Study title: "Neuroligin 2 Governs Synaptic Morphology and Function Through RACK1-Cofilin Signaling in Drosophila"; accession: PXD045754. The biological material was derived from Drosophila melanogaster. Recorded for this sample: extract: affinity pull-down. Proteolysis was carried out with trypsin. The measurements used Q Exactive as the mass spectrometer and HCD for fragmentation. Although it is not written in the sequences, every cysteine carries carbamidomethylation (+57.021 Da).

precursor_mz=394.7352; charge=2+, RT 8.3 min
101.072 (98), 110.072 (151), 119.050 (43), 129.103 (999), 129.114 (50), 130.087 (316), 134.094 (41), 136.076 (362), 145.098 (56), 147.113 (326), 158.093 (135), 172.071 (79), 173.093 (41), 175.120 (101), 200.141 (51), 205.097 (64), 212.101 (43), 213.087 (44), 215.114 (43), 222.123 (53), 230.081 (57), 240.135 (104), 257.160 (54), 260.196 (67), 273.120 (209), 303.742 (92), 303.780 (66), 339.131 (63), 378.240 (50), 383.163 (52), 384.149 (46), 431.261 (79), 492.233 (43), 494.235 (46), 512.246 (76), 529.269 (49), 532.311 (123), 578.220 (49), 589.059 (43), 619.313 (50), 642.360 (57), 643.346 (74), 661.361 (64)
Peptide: KQTGNIK (prob. 0.95)
Monoisotopic mass: 787.4552 Da | Intensity explained: 56% | Bonds covered: 4 of 6 | Source protein: Apolipophorins (apolpp, Q9V496) | Position in protein: 1774-1780 | Taxon: Drosophila melanogaster | Stretches of unproven order: K1-Q2, G4-N5
Assigned peaks: y1 +K (147.113); y2 +I (260.196); y4 +GN (431.261); y5 +T (532.311); b2 +KQ (257.160); b5 +TGN (529.269); b6 +I (642.360); y1-H2O (129.103); y1-NH3 (130.087); y6-NH3 (643.346); b2-NH3 (240.135); b5-NH3 (512.246); int(TGN) (273.120); immonium Q (101.072)